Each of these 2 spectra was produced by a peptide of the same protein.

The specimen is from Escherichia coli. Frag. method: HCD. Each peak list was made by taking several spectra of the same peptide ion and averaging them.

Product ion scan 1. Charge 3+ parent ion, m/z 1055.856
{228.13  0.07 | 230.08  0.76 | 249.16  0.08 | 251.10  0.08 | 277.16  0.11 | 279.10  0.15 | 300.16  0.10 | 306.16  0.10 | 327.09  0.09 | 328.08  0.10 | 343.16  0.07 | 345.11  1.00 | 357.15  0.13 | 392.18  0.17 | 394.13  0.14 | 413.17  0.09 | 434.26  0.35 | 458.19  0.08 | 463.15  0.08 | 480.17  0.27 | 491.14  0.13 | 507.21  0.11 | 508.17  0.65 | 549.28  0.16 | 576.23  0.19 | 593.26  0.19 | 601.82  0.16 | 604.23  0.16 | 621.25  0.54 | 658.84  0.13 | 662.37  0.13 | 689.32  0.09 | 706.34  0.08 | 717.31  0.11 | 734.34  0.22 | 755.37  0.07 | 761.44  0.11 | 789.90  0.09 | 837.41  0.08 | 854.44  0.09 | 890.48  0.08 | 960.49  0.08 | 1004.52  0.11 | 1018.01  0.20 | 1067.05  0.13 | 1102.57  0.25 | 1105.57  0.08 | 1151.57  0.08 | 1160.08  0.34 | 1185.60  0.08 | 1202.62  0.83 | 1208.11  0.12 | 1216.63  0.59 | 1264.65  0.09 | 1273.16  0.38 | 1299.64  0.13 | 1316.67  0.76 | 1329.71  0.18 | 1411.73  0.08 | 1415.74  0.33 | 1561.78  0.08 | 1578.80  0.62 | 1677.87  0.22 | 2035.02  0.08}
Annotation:
  306.16 y2 +MR
  434.26 y3 +K
  549.28 y4 +D
  662.37 y5 +I
  761.44 y6 +V
  890.48 y7 +E
  1004.52 y8 +N
  1105.57 y9 +T
  1202.62 y10 +P
  601.82 y10++
  1316.67 y11 +N
  658.84 y11++
  1415.74 y12 +V
  1578.80 y13 +Y
  789.90 y13++
  1677.87 y14 +V
  960.49 y16++ +NQ
  1067.05 y18++ +VN
  1102.57 y19++ +A
  1160.08 y20++ +D
  1216.63 y21++ +L
  1273.16 y22++ +I
  1329.71 y23++ +L
  230.08 b2 +ND
  345.11 b3 +D
  508.17 b4 +Y
  621.25 b5 +L
  734.34 b6 +I
  1185.60 y10-NH3
  1299.64 y11-NH3
  1561.78 y13-NH3
  1151.57 y20-NH3++
  1208.11 y21-NH3++
  1264.65 y22-NH3++
  327.09 b3-H2O
  328.08 b3-NH3
  491.14 b4-NH3
  604.23 b5-NH3
  717.31 b6-NH3
  480.17 a4
  593.26 a5
  706.34 a6
  228.13 internal QV
  249.16 internal YL-CO
  251.10 internal DY-CO
  277.16 internal YL
  279.10 internal DY
  300.16 internal LDA
  343.16 internal NEV
  357.15 internal NNQ
  392.18 internal DYL
  394.13 internal DDY
  507.21 internal DDYL
Call: NDDYLILDAVNNQVYVNPTNEVIDKMR
Chance of being right: 0.99

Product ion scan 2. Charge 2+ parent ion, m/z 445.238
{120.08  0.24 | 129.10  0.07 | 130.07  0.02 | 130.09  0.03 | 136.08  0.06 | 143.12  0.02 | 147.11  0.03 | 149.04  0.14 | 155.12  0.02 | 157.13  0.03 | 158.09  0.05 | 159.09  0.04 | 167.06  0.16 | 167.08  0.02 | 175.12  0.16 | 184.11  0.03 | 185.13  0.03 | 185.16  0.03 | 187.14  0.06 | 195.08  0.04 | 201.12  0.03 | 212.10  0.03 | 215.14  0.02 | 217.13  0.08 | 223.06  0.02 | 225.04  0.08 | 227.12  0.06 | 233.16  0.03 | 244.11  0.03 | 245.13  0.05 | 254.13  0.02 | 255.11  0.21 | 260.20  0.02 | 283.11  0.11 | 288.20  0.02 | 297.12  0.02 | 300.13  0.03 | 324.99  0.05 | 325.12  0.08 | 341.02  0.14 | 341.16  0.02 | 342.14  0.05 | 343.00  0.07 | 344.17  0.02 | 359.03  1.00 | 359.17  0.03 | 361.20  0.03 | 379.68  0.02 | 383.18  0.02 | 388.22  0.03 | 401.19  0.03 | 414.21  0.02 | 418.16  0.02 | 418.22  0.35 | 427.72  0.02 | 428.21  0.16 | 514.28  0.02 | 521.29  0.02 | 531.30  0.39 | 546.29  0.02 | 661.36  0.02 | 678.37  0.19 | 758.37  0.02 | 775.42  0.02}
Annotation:
  175.12 y1 +R
  361.20 y2 +W
  418.22 y3 +G
  531.30 y4 +L
  678.37 y5 +F
  775.42 y6 +P
  388.22 y6++
  212.10 b2 +NP
  359.17 b3 +F
  158.09 y1-NH3
  344.17 y2-NH3
  401.19 y3-NH3
  514.28 y4-NH3
  195.08 b2-NH3
  341.16 b3-H2O
  342.14 b3-NH3
  184.11 a2
  120.08 imm(F)
  159.09 imm(W)
Call: NPFLGWR
Chance of being right: 0.99

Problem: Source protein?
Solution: Phosphoenolpyruvate-protein phosphotransferase (ptsI, P08839).

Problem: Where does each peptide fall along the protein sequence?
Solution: NDDYLILDAVNNQVYVNPTNEVIDKMR (214-240), NPFLGWR (352-358).

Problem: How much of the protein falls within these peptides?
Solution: 34 of its 575 residues (6%).